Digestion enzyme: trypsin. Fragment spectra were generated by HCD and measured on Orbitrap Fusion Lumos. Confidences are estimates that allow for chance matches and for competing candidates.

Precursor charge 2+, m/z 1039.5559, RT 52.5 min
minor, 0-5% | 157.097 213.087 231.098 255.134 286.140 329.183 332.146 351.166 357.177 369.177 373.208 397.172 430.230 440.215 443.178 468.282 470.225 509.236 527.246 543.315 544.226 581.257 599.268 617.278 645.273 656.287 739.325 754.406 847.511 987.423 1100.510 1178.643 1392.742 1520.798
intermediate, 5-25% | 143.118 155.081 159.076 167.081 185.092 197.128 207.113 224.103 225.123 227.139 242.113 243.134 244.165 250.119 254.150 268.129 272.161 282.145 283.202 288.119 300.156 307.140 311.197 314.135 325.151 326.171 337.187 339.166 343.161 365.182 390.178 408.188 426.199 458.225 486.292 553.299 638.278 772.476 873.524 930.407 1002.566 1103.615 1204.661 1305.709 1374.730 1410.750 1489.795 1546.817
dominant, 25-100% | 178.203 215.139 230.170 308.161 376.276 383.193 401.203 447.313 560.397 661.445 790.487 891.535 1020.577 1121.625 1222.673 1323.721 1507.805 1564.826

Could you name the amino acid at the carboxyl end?
Lysine, K.

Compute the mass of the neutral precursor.
2077.097 Da = 2 × (m/z − 1.00728).

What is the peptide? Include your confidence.
EITGIGPSTTTETETIAK[+229.1629], 99%

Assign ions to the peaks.
155.08,int(GP)
157.10,int(PS-CO)
159.08,int(TG)
167.08,int(PS-H2O)
185.09,int(PS)
213.09,int(TE-H2O)
215.14,a(2)
224.10,int(GPS-H2O)
225.12,b(2)-H2O
230.17,cleaved tag
231.10,int(TE)
242.11,int(GPS)
243.13,b(2)
254.15,int(ITG-H2O)
268.13,int(PST-H2O)
272.16,int(ITG)
286.14,int(PST)
314.14,int(TTE-H2O)
326.17,b(3)-H2O
329.18,int(TGIG)
332.15,int(TTE)
343.16,int(GPST)
373.21,a(4)
376.28,y(1)
383.19,b(4)-H2O
401.20,b(4)
447.31,y(2)
553.30,b(6)-H2O
560.40,y(3)
617.28,int(PSTTTE)
661.45,y(4)
754.41,y(12)^2+
772.48,y(5)-H2O
790.49,y(5)
873.52,y(6)-H2O
891.54,y(6)
1002.57,y(7)-H2O
1020.58,y(7)
1103.62,y(8)-H2O
1121.63,y(8)
1204.66,y(9)-H2O
1222.67,y(9)
1305.71,y(10)-H2O
1323.72,y(10)
1392.74,y(11)-H2O
1410.75,y(11)
1489.80,y(12)-H2O
1507.81,y(12)
1546.82,y(13)-H2O
1564.83,y(13)

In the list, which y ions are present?
y1, y2, y3, y4, y5, y6, y7, y8, y9, y10, y11, y12 and y13.

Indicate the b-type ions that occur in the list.
b2 and b4.

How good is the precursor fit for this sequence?
Calculated m/z: 1039.5569; error: -1.0 ppm.